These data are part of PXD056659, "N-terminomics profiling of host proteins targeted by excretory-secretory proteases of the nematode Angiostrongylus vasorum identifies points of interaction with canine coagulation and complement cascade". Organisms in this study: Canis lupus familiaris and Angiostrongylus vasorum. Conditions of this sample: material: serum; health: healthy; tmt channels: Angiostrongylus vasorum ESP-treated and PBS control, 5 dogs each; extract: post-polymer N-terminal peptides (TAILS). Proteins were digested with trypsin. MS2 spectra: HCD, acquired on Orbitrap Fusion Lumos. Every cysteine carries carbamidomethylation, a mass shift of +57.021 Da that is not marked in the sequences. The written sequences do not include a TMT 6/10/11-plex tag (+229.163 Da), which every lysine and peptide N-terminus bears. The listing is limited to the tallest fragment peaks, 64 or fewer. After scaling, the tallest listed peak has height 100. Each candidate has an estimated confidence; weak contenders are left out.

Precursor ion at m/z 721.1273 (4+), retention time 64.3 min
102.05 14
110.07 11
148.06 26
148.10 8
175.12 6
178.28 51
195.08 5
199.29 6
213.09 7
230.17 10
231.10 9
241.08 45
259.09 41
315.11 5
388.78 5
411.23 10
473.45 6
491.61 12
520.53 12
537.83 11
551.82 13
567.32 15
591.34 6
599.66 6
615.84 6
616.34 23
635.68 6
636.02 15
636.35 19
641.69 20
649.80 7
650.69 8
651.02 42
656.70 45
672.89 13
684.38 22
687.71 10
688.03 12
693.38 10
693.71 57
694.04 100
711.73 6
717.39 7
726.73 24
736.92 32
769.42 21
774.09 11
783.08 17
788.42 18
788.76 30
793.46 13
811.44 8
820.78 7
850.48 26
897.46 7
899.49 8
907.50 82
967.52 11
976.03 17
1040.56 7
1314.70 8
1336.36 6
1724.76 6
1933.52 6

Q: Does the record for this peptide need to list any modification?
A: Nope.

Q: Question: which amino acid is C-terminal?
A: E, that is, glutamate.

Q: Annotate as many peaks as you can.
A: 102.05 = imm(E) | 110.07 = imm(H) | 148.06 = y1 | 230.17 = cleaved tag | 259.09 = y2-H2O | 411.23 = b7(3+) | 491.61 = b9(3+) | 551.82 = b6(2+) | 567.32 = b11(3+) | 616.34 = b7(2+) | 651.02 = b13(3+) | 672.89 = b8(2+) | 693.71 = b14(3+) | 694.04 = b14(3+) M+1 | 726.73 = b15(3+) | 736.92 = b9(2+) | 769.42 = b16(3+) | 788.42 = b17(3+) | 788.76 = b17(3+) M+1 | 793.46 = b10(2+) | 850.48 = b11(2+) | 907.50 = b12(2+) | 967.52 = b13-NH3(2+) | 976.03 = b13(2+)

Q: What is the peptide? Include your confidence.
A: SGFKSHELQLNNHQVQGLEEE (99%)

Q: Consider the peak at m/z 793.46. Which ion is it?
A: Ion b10(2+) is the peak at m/z 793.46: the first 10 residues (SGFKSHELQL), charge 2+.

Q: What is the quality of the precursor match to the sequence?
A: The calculated m/z equals 721.1266; accordingly, the error equals +1.0 ppm.

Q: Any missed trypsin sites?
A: The missed-cleavage count is 1, with no cut after K4.